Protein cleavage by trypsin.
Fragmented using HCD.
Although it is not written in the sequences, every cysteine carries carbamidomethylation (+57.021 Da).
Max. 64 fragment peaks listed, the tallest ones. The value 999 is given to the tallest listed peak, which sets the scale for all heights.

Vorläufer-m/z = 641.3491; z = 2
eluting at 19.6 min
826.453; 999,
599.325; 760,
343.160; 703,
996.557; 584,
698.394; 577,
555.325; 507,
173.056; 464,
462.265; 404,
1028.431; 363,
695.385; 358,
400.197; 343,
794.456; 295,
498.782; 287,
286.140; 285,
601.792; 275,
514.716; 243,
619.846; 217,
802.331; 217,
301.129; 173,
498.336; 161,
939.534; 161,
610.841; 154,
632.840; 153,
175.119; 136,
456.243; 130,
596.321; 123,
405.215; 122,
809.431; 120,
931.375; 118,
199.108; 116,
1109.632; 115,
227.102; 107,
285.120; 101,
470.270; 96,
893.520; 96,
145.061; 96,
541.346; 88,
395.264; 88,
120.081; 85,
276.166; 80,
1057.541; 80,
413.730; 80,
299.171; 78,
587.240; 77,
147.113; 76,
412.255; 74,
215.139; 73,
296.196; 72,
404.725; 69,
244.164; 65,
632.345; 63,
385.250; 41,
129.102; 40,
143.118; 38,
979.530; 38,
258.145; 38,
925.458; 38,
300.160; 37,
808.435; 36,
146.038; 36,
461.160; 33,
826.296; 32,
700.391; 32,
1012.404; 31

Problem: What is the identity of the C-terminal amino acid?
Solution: Arginine, R.

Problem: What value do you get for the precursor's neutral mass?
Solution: With 1.00728 as the proton mass, (m/z − 1.00728) × 2 = 1280.684 Da.

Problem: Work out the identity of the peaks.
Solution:
175.12 → y(1) +R
276.17 → y(2) +T
462.27 → y(4) +SV
599.33 → y(5) +H
698.39 → y(6) +V
826.45 → y(7) +Q
413.73 → y(7) 2+
939.53 → y(8) +I
470.27 → y(8) 2+
996.56 → y(9) +G
498.78 → y(9) 2+
1109.63 → y(10) +L
555.33 → y(10) 2+
173.06 → b(1) +(+43.01)-E
286.14 → b(2) +L
343.16 → b(3) +G
456.24 → b(4) +I
808.44 → y(7)-H2O
809.43 → y(7)-NH3
404.73 → y(7)-H2O 2+
405.22 → y(7)-NH3 2+
979.53 → y(9)-NH3
145.06 → a(1)
258.15 → a(2)
632.35 → p-H2O 2+
632.84 → p-NH3 2+
299.17 → int GIQ
412.26 → int LGIQ

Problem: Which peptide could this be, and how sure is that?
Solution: (+43.01)-ELGIQVHSVTR
ID confidence: 0.99

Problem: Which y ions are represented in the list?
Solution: y1, y2, y4, y5, y6, y7, y8, y9 and y10.

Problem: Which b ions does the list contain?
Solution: b1, b2, b3 and b4.